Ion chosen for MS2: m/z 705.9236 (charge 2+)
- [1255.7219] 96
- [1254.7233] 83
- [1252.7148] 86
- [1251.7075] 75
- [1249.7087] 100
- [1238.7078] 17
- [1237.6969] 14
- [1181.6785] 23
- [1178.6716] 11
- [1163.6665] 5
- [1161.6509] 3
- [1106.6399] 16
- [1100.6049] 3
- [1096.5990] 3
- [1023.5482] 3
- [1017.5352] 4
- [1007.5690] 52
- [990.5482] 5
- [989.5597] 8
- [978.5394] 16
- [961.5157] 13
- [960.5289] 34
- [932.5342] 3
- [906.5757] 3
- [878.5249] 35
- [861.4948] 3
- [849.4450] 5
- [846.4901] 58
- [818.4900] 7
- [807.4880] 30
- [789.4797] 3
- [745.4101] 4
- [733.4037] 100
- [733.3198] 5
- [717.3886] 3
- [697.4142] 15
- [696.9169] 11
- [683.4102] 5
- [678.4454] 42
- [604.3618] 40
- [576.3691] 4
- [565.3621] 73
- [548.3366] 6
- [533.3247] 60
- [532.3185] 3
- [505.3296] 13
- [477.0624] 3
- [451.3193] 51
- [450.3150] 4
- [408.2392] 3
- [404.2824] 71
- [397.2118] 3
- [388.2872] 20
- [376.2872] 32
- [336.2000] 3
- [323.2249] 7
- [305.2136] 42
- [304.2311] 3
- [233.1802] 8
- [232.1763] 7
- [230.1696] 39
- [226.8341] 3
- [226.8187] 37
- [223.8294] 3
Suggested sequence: (tmtpro)-VEAEINK(tmtpro)
Posterior probability: 0.99
Lower-ranked matches: none in contention
Calculated monoisotopic mass: 1409.8375 Da | Matched intensity: 52% | Cleavages seen: 6 of 6 | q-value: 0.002 | Taxon: Bdellovibrio bacteriovorus | Precursor neutral mass: 1409.833 Da
Assignments: 305.2136 [whole tag] | 376.2872 [a1] | 404.2824 [b1] | 451.3193 [y1] | 505.3296 [a2] | 533.3247 [b2] | 548.3366 [y2-NH3] | 565.3621 [y2] | 576.3691 [a3] | 604.3618 [b3] | 678.4454 [y3] | 696.9169 [precursor-H2O(2+)] | 697.4142 [precursor-NH3(2+)] | 733.4037 [b4] | 789.4797 [y4-H2O] | 807.4880 [y4] | 818.4900 [a5] | 846.4901 [b5] | 861.4948 [y5-NH3] | 878.5249 [y5] | 932.5342 [a6] | 960.5289 [b6] | 989.5597 [y6-H2O] | 990.5482 [y6-NH3] | 1007.5690 [y6]

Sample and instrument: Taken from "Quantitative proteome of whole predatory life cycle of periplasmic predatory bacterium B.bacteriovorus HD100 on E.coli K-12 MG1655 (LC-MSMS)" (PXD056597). Material from Bdellovibrio bacteriovorus HD100 was analysed. The study measures the proteome of the predatory bacterium Bdellovibrio bacteriovorus HD100 across its whole predatory life cycle on Escherichia coli K-12 MG1655 prey, sampling from 15 min to 7 h after mixing, plus attack-phase predator and prey-only controls. Each biological replicate (five in total) was TMTpro 18-plex labelled with a pooled reference, then fractionated at high pH before LC-MS/MS. The protease here was trypsin. Instrument for these spectra: Orbitrap Fusion Lumos.